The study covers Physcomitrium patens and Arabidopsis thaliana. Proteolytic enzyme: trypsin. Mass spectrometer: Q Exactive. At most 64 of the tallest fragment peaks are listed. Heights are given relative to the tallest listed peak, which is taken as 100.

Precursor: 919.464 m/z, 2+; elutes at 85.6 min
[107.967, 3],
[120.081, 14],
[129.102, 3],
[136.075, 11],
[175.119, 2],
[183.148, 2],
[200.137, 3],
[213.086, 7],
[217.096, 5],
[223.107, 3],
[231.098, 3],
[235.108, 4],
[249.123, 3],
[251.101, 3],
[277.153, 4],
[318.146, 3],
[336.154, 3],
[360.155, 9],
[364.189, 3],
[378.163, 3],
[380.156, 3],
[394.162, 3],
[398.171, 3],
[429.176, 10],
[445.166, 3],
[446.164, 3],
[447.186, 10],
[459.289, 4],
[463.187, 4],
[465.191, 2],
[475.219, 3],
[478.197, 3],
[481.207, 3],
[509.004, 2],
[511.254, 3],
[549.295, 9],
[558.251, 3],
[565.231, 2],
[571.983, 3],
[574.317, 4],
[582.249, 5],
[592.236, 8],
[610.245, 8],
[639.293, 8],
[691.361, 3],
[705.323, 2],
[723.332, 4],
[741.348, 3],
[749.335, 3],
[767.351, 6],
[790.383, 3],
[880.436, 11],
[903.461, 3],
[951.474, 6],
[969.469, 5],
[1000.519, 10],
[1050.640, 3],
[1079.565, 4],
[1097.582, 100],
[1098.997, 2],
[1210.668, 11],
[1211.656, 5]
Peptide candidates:
1. ETFSYLPPLTDDQIAK 99%
Elemental formula: C84H128N18O28
Calculated mass: 1836.9145 Da
Matched intensity: 70%
Backbone bonds with an ion: 10 of 15
Termini: one end was not made by the enzyme
Residues whose order the peaks leave open: E1-T2, T10-D11, Q13-K16
Explained peaks: y4 at 459.289; y5 at 574.317; y7 at 790.383; y8 at 903.461; y9 at 1000.519; y10 at 1097.582; y10++ at 549.295; y11 at 1210.668; b2 at 231.098; b3 at 378.163; b4 at 465.191; b6 at 741.348; y1-H2O at 129.102; y2-H2O at 200.137; y10-H2O at 1079.565; b2-H2O at 213.086; b3-H2O at 360.155; b4-H2O at 447.186; b5-H2O at 610.245; b6-H2O at 723.332; internal-FS-H2O at 217.096; internal-SY-CO at 223.107; internal-FS at 235.108; internal-TF at 249.123; internal-SY at 251.101; internal-YL at 277.153; internal-TFS at 336.154; internal-FSY-H2O at 380.156; internal-FSY at 398.171; internal-FSYL at 511.254; internal-PPLTDD at 639.293; imm F at 120.081; imm Y at 136.075